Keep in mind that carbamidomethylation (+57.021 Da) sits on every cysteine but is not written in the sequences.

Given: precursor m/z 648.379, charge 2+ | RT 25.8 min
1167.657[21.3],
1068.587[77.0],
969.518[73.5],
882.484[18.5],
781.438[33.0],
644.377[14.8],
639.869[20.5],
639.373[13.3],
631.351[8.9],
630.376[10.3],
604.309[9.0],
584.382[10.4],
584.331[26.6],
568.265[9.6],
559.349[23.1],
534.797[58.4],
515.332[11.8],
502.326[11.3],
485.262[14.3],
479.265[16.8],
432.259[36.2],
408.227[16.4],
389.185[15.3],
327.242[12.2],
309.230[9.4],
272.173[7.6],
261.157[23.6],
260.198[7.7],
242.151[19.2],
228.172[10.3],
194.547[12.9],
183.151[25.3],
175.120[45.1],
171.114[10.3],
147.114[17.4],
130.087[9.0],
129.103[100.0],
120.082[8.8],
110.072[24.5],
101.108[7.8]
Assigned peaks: 175.120 = y1 +R, 515.332 = y4 +QVL, 644.377 = y5 +E, 781.438 = y6 +H, 882.484 = y7 +T, 969.518 = y8 +S, 485.262 = y8 2+, 1068.587 = y9 +V, 534.797 = y9 2+, 1167.657 = y10 +V, 584.331 = y10 2+, 228.172 = b2 +KV, 327.242 = b3 +V, 309.230 = b3-H2O, 101.108 = a1, 639.373 = p-H2O 2+, 639.869 = p-NH3 2+, 110.072 = immonium H
ID: KVVSTHEQVLR (confident)
Theoretical neutral mass: 1294.7357 Da
Share of listed intensity explained: 55%
Backbone bonds with an ion: 8 of 10

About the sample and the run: Origin (species): Homo sapiens. Conditions of this sample: material: saliva; clinical group: healthy; fraction: 7. Acquired with HCD fragmentation.